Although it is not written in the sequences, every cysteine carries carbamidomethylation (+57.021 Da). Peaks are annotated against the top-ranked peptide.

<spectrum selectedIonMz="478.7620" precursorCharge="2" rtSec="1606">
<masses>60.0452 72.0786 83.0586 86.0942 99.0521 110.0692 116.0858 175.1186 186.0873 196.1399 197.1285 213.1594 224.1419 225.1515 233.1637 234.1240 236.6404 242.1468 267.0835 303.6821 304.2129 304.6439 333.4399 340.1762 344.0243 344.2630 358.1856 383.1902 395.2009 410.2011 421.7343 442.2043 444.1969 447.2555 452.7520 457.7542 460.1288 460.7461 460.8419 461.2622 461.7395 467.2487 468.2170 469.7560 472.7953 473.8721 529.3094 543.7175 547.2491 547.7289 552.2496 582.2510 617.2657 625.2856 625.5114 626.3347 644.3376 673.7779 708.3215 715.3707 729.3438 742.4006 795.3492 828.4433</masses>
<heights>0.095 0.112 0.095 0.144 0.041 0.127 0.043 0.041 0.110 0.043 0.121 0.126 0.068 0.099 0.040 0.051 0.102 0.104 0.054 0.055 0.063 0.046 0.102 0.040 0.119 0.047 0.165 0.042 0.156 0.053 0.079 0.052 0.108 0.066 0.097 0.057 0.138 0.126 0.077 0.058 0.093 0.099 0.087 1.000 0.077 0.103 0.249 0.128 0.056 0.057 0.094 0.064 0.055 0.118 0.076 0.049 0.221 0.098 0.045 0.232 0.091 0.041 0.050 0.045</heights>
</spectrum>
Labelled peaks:
- y1, 175.1186
- y5, 529.3094
- y6, 644.3376
- y7, 715.3707
- y7 2+, 358.1856
- y8, 828.4433
- b2, 242.1468
- y6-H2O, 626.3347
- b2-H2O, 224.1419
- b4-H2O, 410.2011
- b5-NH3, 468.2170
- prec-H2O 2+, 469.7560
- Imm-S, 60.0452
- Imm-L/I, 86.0942
Likeliest peptide: QLADGPSIR, confident, 99%
Molecular formula: C40H69N13O14 | Explained intensity: 39% | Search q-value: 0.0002 | Protein: Aminomethyltransferase (L484_014190, W9RJW9) | Protein positions: 315-323 | Observed mass: 955.509 Da | Order taken from the database: G5-I8

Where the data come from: Taxon: Morus alba. The sample: material: suspension culture cells; extract: total protein, phenol extraction, tryptic digest; time: 48 h. Cleaved with trypsin. Acquired on 6550 iFunnel Q-TOF LC/MS with CID.